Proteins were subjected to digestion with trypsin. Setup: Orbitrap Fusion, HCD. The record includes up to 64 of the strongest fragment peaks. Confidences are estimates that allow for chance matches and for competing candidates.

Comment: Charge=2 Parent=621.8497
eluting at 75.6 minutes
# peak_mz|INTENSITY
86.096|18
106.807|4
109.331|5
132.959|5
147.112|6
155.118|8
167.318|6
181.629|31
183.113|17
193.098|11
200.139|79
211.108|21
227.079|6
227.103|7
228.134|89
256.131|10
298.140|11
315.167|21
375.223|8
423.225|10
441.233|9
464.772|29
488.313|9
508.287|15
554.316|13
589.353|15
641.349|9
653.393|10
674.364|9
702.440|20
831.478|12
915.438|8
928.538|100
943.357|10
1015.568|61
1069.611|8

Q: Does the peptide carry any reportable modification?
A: None.

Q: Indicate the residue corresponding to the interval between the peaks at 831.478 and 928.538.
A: The spacing of 97.060 matches proline (P), whose residue mass is 97.053.

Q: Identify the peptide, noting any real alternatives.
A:
1. NLSPELTLVEK | 99%

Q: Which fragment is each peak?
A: imm(L/I) 86.096, y1 147.112, a2 200.139, b2-NH3 211.108, internal PE 227.103, b2 228.134, b3-NH3 298.140, b3 315.167, y3 375.223, internal PELT 441.233, y8++ 464.772, y4 488.313, y9++ 508.287, internal PELTL 554.316, y5 589.353, y6 702.440, y7 831.478, y8 928.538, y9 1015.568